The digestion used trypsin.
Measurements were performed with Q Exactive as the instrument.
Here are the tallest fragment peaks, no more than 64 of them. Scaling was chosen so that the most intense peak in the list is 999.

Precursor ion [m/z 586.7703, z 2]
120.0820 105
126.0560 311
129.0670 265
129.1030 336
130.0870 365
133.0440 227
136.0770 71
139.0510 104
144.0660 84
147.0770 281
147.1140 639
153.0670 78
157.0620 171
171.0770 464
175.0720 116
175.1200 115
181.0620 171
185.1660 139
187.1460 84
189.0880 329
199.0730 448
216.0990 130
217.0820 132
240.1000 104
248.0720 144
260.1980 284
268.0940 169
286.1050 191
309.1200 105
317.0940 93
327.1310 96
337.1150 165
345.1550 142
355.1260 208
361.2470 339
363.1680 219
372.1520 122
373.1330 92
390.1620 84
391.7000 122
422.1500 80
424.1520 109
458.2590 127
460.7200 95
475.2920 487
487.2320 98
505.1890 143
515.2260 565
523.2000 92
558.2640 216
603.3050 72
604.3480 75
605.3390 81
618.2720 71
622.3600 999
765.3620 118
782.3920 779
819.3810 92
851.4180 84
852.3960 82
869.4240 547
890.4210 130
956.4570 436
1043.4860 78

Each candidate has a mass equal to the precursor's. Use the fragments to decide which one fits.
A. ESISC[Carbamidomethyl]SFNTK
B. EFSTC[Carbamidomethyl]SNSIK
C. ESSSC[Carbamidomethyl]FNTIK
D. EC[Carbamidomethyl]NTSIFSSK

C

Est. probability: 99%
Fragment annotation:
622.3600: y5
782.3920: y6
147.1140: y1
869.4240: y7
475.2920: y4
199.0730: b2-H2O
956.4570: y8
130.0870: y1-NH3
361.2470: y3
129.1030: y1-H2O
189.0880: a2
260.1980: y2
147.0770: int. SS-CO
133.0440: immonium C(cam)
363.1680: int. FNT
286.1050: b3-H2O
157.0620: int. SS-H2O
248.0720: int. SC[Carbamidomethyl]
345.1550: int. FNT-H2O
217.0820: b2
216.0990: int. NT
458.2590: y4-NH3
391.7000: y6++
765.3620: y6-NH3
175.0720: int. SS
120.0820: immonium F
523.2000: int. C[Carbamidomethyl]FNT
851.4180: y7-H2O
852.3960: y7-NH3
605.3390: y5-NH3
422.1500: int. C[Carbamidomethyl]FN
1043.4860: y9
604.3480: y5-H2O